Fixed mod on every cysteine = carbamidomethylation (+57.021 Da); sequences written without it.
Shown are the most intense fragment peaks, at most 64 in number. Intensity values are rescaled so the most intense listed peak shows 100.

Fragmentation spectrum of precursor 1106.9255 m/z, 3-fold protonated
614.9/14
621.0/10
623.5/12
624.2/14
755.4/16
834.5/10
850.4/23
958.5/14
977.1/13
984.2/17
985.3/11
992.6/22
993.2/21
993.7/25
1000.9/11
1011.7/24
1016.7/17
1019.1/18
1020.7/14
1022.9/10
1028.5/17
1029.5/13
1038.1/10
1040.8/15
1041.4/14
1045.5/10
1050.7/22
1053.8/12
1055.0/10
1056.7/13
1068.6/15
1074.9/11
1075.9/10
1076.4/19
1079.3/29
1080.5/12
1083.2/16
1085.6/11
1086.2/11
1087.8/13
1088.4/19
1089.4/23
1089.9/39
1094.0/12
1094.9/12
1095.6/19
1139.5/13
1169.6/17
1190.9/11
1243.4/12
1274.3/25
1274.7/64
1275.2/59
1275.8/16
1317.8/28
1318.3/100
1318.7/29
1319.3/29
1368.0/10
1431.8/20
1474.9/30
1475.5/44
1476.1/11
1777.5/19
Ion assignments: {"y21^2": 1169.6, "y23^2 +PL": 1274.3, "y24^2 +S": 1317.8, "y27^2 +SNL": 1474.9, "b11": 1095.6, "b26^2": 1368.0, "b8-NH3": 755.4}
Candidate: VSALSNLSPLLGQNQDTNEGVEKIEPIPSIR [low, 60%] or something unlisted [low, 40%]

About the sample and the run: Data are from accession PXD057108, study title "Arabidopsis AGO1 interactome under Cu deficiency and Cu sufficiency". Species: Arabidopsis thaliana. The study searches for proteins interacting with ARGONAUTE 1 (AGO1) in Arabidopsis seedlings grown under copper deficiency or copper sufficiency. Twin-Strep-tagged AGO1 complexes from independent transgenic lines were affinity purified and identified by tandem MS, with a TST-GFP line as a control for nonspecific binding. Proteolysis: trypsin. Fragment spectra were generated by CID and measured on Orbitrap Fusion. Fragments were measured at unit resolution, so match them within 0.5 m/z.